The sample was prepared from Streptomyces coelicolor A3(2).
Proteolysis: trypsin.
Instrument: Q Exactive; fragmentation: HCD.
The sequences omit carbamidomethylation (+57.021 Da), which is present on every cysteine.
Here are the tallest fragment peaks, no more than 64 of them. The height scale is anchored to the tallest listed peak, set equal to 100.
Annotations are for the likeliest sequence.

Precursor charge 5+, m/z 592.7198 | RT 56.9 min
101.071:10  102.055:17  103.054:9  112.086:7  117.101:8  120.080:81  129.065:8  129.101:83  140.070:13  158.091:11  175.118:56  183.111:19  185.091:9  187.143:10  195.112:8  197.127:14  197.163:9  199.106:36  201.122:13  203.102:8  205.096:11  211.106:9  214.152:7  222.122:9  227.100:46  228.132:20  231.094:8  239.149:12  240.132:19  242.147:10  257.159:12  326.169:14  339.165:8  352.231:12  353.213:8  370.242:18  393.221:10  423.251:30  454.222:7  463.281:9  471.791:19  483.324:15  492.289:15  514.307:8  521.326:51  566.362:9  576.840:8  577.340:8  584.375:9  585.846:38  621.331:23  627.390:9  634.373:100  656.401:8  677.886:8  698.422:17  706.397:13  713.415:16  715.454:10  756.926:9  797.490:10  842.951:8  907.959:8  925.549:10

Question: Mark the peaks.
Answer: 175.118 [y1+], 715.454 [y6+], 471.791 [y8++], 521.326 [y9++], 585.846 [y10++], 634.373 [y11++], 423.251 [y11+++], 677.886 [y12++], 706.397 [y13++], 756.926 [y14++], 842.951 [y16++], 257.159 [b2+], 370.242 [b3+], 483.324 [b4+], 584.375 [b5+], 713.415 [b6+], 158.091 [y1-NH3+], 514.307 [y4-NH3+], 627.390 [y5-NH3+], 698.422 [y6-NH3+], 797.490 [y7-NH3+], 925.549 [y8-NH3+], 463.281 [y8-NH3++], 576.840 [y10-H2O++], 577.340 [y10-NH3++], 239.149 [b2-H2O+], 240.132 [b2-NH3+], 120.080 [b2-H2O++], 352.231 [b3-H2O+], 353.213 [b3-NH3+], 566.362 [b5-H2O+], 183.111 [internal LS-H2O], 185.091 [internal SP], 199.106 [internal PE-CO], 201.122 [internal LS], 203.102 [internal TE-CO], 205.096 [internal FG], 214.152 [internal QI-CO], 227.100 [internal PE], 228.132 [internal VQ], 231.094 [internal TE], 242.147 [internal QI], 326.169 [internal PEV], 454.222 [internal PEVQ], 101.071 [immonium Q], 102.055 [immonium E], 112.086 [immonium R-NH3]

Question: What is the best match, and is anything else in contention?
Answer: KQIITEFGTKEGDTGSPEVQVALLSRR, very strong, 99%

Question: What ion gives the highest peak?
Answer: The ion y11++ gives the peak at m/z 634.373; it corresponds to the last 11 residues (PEVQVALLSRR), charge 2+.